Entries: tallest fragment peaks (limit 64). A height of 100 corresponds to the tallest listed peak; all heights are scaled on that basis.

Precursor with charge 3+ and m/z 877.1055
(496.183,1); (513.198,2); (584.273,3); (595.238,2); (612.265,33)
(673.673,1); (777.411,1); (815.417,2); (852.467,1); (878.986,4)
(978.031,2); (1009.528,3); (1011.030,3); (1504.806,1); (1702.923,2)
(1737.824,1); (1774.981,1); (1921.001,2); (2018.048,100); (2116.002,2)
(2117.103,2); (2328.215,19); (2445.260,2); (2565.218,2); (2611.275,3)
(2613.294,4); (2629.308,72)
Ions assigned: b5 (513.198), a6 (584.273), b6-17 (595.238), b6 (612.265), y20^2 (1009.528), y17 (1702.923), y19 (1921.001), y20 (2018.048), y21 (2117.103), y23 (2328.215), parent (2629.308)
Shortlist:
  ADDPNVPM[Oxidation]APTPAIEGVDHNGLVVGK (60%)
Neutral mass: 2628.295 Da

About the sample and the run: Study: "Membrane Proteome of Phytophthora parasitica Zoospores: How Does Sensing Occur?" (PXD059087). The sample was sourced from Phytophthora nicotianae. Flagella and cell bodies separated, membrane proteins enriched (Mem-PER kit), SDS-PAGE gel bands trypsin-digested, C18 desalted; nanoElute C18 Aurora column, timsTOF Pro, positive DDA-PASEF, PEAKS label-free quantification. The sample: material: zoospore flagella membrane fraction; time: zoospore stage; medium: V8 liquid medium, then 2% water agar for 7 days, zoospores released in water; extract: membrane-enriched (Mem-PER), SDS-PAGE gel band in-gel tryptic digest. The peptides result from digestion with trypsin. MS/MS acquired on timsTOF Pro.